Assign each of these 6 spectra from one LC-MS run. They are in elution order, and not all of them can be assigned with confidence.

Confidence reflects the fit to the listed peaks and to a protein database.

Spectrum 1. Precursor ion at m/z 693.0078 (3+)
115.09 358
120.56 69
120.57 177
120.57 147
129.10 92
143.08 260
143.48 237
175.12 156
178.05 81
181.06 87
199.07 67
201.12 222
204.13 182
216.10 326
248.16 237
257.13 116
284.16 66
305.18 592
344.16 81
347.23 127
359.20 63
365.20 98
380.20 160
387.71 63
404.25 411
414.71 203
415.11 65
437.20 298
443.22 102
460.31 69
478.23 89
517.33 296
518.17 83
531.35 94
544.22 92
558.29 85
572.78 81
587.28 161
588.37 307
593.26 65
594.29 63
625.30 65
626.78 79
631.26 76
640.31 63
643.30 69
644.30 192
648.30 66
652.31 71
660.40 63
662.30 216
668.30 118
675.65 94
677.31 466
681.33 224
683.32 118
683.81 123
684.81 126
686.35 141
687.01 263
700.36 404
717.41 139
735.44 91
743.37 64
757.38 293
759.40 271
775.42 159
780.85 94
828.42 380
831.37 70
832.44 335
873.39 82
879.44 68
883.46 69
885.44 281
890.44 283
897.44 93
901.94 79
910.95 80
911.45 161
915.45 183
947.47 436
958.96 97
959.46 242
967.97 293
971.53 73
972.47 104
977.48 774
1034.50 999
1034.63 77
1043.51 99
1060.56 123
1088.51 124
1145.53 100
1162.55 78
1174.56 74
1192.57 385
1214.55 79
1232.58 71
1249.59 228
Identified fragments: none
Peptide candidates: no confident match

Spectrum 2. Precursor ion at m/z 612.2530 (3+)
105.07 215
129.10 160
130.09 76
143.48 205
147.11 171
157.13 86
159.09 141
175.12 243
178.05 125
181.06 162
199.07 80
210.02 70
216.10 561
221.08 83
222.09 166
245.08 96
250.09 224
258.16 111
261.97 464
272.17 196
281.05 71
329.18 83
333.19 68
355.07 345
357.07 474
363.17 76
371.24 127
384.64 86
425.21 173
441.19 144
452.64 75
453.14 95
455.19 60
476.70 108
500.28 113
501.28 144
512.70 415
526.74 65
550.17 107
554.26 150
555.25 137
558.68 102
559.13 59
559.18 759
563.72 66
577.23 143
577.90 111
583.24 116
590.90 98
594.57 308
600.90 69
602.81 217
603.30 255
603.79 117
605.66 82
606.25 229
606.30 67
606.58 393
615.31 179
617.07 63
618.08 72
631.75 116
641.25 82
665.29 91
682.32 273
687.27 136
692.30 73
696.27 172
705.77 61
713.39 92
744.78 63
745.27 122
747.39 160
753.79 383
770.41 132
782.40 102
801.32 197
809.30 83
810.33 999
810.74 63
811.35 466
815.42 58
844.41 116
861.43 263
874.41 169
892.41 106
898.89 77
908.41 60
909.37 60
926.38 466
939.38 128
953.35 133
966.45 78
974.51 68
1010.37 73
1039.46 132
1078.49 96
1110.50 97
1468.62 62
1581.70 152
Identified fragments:
175.12 → y(1)
425.21 → y(3)
554.26 → y(4)
682.32 → y(5)
811.35 → y(6)
926.38 → y(7)
1039.46 → y(8)
1110.50 → y(9)
696.27 → y(11)^2
753.79 → y(12)^2
810.33 → y(13)^2
583.24 → y(14)^3
216.10 → b(2)
329.18 → b(3)
909.37 → b(8)
665.29 → y(5)-NH3
455.19 → y(7)-NH3^2
687.27 → y(11)-H2O^2
744.78 → y(12)-H2O^2
745.27 → y(12)-NH3^2
801.32 → y(13)-H2O^2
199.07 → b(2)-NH3
606.25 → p-H2O^3
606.58 → p-NH3^3
Peptide candidates:
1. SQLDENAIDEQESYR with a calcium ion in place of two protons (+37.947 Da); the site is not settled | 90%
Protein: Condensin complex subunit dpy-26 (dpy-26, G5EGE9)
Position in protein: 554-568

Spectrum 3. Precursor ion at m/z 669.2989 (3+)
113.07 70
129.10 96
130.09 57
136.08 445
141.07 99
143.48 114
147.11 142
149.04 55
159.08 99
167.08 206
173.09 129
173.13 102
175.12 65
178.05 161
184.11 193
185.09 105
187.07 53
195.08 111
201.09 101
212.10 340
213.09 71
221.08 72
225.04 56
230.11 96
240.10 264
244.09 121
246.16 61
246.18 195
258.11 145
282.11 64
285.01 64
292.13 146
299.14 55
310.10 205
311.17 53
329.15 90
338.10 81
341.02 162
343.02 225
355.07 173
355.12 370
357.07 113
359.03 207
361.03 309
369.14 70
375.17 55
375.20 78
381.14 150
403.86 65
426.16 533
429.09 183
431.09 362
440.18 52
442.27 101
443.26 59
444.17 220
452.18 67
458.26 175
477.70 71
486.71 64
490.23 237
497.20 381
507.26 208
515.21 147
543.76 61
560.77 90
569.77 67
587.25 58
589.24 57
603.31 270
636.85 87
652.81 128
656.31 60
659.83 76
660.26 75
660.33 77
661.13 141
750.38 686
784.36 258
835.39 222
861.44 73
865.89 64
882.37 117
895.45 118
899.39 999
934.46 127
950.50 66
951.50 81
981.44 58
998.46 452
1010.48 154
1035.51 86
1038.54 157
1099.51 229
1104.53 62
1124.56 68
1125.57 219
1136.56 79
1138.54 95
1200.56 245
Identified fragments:
147.11 → y(1)
246.18 → y(2)
507.26 → y(4)
784.36 → y(6)
899.39 → y(7)
998.46 → y(8)
1099.51 → y(9)
1200.56 → y(10)
258.11 → b(2)
444.17 → b(4)
515.21 → b(5)
129.10 → y(1)-H2O
130.09 → y(1)-NH3
443.26 → y(4)-CH4SO
835.39 → y(7)-CH4SO
882.37 → y(7)-NH3
934.46 → y(8)-CH4SO
981.44 → y(8)-NH3
1035.51 → y(9)-CH4SO
1136.56 → y(10)-CH4SO
865.89 → y(15)-H2O^2
240.10 → b(2)-H2O
355.12 → b(3)-H2O
426.16 → b(4)-H2O
497.20 → b(5)-H2O
660.26 → b(6)-H2O
159.08 → a(1)
230.11 → a(2)
329.15 → int(VDN)
136.08 → imm. Y
Peptide candidates:
1. E[Carbamidomethyl]ADAAYQTTVDNYNM[Oxidation]VK | 60%
2. [Carbamidomethyl]-EADAAYQTTVDNYNM[Oxidation]VK | 25%
3. anything else | 15%
These differ only in where the modification sits.
Protein: Chromosome condensation protein dpy-27 (dpy-27, P48996)
Position in protein: 1012-1028

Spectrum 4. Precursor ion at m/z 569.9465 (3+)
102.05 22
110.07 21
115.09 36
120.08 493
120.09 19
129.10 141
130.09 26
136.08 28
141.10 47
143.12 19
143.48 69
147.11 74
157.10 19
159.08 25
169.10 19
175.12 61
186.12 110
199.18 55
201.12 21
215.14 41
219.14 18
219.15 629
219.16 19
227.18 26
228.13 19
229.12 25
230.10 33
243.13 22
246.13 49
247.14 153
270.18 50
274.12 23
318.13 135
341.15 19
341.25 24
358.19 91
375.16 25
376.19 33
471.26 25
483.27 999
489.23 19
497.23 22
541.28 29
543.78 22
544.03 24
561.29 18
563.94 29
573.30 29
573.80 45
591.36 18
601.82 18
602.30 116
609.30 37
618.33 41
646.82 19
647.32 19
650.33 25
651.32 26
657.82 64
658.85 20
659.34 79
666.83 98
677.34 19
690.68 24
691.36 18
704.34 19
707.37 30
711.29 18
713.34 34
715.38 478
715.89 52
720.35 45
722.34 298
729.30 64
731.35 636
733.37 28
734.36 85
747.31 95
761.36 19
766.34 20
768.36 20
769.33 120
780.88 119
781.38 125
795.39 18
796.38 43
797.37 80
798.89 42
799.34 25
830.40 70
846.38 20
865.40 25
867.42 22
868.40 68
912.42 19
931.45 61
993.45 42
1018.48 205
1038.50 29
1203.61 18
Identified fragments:
147.11 → y(1)
471.26 → y(5)
618.33 → y(6)
715.38 → y(7)
358.19 → y(7)^2
830.40 → y(8)
931.45 → y(9)
1018.48 → y(10)
573.80 → y(11)^2
602.30 → y(12)^2
666.83 → y(13)^2
731.35 → y(14)^2
780.88 → y(15)^2
247.14 → b(2)
376.19 → b(3)
993.45 → b(9)
497.23 → b(9)^2
129.10 → y(1)-H2O
130.09 → y(1)-NH3
657.82 → y(13)-H2O^2
722.34 → y(14)-H2O^2
219.15 → a(2)
563.94 → p-H2O^3
186.12 → int(GK)
201.12 → int(VE-CO)
228.13 → int(GGI)
229.12 → int(VE)
102.05 → imm. E
120.08 → imm. F
781.38 → y(15)^2+i
Peptide candidates:
1. FVEEGKSTDPFD[Dehydrated]GGIK | 85%
2. anything else | 15%
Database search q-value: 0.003
Protein: Chromosome condensation protein dpy-27 (dpy-27, P48996)
Position in protein: 1214-1229
Order taken from the database: D12-I15

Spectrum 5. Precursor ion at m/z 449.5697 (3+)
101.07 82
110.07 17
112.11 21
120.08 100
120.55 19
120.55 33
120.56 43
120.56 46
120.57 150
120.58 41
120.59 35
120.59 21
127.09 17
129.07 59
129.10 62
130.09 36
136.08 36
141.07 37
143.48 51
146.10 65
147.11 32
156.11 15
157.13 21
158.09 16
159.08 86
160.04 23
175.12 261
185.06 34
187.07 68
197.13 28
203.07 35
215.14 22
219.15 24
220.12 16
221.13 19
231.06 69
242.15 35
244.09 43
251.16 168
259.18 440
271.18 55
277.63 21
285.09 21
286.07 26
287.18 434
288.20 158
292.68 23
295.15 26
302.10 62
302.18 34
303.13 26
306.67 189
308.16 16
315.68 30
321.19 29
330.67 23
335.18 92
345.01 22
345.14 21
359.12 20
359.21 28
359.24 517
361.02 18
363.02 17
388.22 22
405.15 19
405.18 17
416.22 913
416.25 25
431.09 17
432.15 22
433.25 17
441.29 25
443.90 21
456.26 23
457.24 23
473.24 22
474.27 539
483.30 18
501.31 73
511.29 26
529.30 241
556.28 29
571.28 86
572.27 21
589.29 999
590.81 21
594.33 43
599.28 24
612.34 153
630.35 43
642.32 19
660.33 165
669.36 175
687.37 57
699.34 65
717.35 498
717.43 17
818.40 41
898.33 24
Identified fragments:
175.12 → y(1)
288.20 → y(2)
359.24 → y(3)
474.27 → y(4)
589.29 → y(5)
295.15 → y(5)^2
660.33 → y(6)
330.67 → y(6)^2
717.35 → y(7)
818.40 → y(8)
287.18 → b(2)
416.22 → b(3)
529.30 → b(4)
630.35 → b(5)
687.37 → b(6)
158.09 → y(1)-NH3
271.18 → y(2)-NH3
456.26 → y(4)-H2O
457.24 → y(4)-NH3
571.28 → y(5)-H2O
572.27 → y(5)-NH3
642.32 → y(6)-H2O
699.34 → y(7)-H2O
511.29 → b(4)-H2O
612.34 → b(5)-H2O
669.36 → b(6)-H2O
112.11 → a(1)
259.18 → a(2)
388.22 → a(3)
501.31 → a(4)
101.07 → int(GA-CO)
129.07 → int(GA)
141.07 → int(TG-H2O)
159.08 → int(TG)
187.07 → int(AD)
197.13 → int(IT-H2O)
203.07 → int(DD-CO)
215.14 → int(IT)
231.06 → int(DD)
244.09 → int(GAD)
302.10 → int(ADD)
345.14 → int(TGAD)
359.12 → int(GADD)
120.08 → imm. F
Peptide candidates:
1. [Delta:H(2)C(2)]-LFEITGADDAIR | 90%
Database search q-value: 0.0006
Protein: Condensin complex subunit 1 (dpy-28, Q9U2M1)
Position in protein: 728-739
Order taken from the database: L1-F2

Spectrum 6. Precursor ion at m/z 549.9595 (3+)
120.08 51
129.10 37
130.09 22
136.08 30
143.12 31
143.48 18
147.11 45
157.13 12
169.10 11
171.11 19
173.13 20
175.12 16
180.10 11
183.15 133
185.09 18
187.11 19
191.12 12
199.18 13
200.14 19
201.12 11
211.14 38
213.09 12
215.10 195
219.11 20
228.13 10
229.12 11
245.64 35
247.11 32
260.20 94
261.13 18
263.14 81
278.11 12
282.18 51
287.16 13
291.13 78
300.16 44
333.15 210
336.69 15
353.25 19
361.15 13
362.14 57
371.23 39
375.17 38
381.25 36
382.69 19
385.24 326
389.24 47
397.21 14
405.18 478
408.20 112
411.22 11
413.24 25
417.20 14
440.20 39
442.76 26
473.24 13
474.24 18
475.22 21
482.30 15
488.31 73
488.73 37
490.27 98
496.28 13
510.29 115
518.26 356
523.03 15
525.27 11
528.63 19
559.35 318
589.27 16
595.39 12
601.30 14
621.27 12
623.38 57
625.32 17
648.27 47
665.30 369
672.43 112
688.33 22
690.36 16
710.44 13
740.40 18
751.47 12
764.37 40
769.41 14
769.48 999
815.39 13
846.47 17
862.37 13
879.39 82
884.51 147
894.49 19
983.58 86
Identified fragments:
147.11 → y(1)
260.20 → y(2)
389.24 → y(3)
488.31 → y(4)
559.35 → y(5)
672.43 → y(6)
769.48 → y(7)
385.24 → y(7)^2
884.51 → y(8)
442.76 → y(8)^2
983.58 → y(9)
291.13 → b(2)
405.18 → b(3)
518.26 → b(4)
665.30 → b(5)
764.37 → b(6)
879.39 → b(7)
129.10 → y(1)-H2O
130.09 → y(1)-NH3
371.23 → y(3)-H2O
751.47 → y(7)-H2O
601.30 → b(5)-CH4SO
648.27 → b(5)-NH3
815.39 → b(7)-CH4SO
862.37 → b(7)-NH3
263.14 → a(2)
490.27 → a(4)
528.63 → p-CH4SO^3
143.12 → int(AV-CO)
171.11 → int(AV)
183.15 → int(PI-CO)
185.09 → int(DP-CO)
187.11 → int(VD-CO)
200.14 → int(NI-CO)
201.12 → int(VE-CO)
211.14 → int(PI)
213.09 → int(DP)
215.10 → int(VD)
219.11 → int(M[Oxidation]V-CO)
228.13 → int(NI)
229.12 → int(VE)
247.11 → int(M[Oxidation]V)
261.13 → int(IM[Oxidation])
278.11 → int(YN)
282.18 → int(PIA)
300.16 → int(AVE)
362.14 → int(M[Oxidation]VD)
375.17 → int(NIM[Oxidation])
381.25 → int(PIAV)
397.21 → int(DPIA)
413.24 → int(IAVE)
474.24 → int(NIM[Oxidation]V)
475.22 → int(IM[Oxidation]VD)
510.29 → int(PIAVE)
623.38 → int(PIAVEI)
136.08 → imm. Y
Peptide candidates:
1. [Delta:H(2)C(2)]-TYNIM[Oxidation]VDPIAVEIK | 90%
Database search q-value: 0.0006
Protein: Chromosome condensation protein dpy-27 (dpy-27, P48996)
Position in protein: 1328-1341
Order taken from the database: T1-Y2

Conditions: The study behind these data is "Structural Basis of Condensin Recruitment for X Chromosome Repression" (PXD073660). organism=Caenorhabditis elegans. Recorded for this sample: treatment: BS3 cross-linking; dose: 0.5 mM BS3; extract: in-gel trypsin digest of cross-linked bands. Digestion was done with trypsin. The mass spectrometer used for acquisition was Orbitrap Ascend.